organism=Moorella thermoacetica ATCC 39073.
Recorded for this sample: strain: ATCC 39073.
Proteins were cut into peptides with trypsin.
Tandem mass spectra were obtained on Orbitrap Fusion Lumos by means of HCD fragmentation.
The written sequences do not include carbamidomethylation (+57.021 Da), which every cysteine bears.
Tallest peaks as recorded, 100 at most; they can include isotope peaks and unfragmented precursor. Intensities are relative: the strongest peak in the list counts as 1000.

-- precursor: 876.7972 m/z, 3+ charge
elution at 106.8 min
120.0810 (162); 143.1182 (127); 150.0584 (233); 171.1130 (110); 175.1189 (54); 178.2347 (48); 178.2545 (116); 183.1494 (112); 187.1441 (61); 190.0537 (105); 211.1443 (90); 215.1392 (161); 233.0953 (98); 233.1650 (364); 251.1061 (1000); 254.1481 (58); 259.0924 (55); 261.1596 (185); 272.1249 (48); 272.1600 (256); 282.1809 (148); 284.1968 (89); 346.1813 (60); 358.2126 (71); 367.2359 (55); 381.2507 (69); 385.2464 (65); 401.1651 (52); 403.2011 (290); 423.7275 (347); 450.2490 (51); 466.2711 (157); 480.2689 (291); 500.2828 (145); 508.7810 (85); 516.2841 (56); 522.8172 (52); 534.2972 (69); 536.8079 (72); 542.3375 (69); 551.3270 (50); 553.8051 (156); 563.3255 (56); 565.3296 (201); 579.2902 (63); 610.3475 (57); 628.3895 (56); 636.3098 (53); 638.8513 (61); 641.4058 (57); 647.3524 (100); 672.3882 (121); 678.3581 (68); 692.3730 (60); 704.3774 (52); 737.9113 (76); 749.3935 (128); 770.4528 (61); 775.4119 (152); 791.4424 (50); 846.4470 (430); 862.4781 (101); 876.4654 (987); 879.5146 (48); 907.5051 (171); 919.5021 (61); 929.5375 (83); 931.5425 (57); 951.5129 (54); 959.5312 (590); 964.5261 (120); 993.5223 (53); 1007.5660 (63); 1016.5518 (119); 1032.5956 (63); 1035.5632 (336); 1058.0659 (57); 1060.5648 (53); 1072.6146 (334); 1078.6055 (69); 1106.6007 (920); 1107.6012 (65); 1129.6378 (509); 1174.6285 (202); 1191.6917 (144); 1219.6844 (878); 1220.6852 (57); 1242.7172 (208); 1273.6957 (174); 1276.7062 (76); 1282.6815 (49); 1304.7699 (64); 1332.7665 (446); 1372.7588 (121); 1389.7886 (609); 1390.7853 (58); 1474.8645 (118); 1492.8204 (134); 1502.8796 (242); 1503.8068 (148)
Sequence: AAEELAAAGLEVMVVNMSTIKPLDR, probability 90%
Modified residues: none
Molecular formula: C113H194N30O37S2
Calculated mass: 2627.3663 Da
Explained intensity: 8%
Bonds covered: 13 of 24
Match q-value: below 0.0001
Protein: Transketolase subunit B (Moth_0237, Q2RLW7)
Residues: 206-230
Order taken from the database: A1-E3, G9-V12, S18-I20, P22-D24
Peak annotations:
175.1189	y1
272.1249	b3
401.1651	b4
500.2828	y4
628.3895	y5
678.3581	y12-NH3²⁺
929.5375	y8
951.5129	y17²⁺
1058.0659	y20²⁺
1060.5648	y9
1174.6285	y10
1273.6957	y11
1372.7588	y12
1503.8068	y13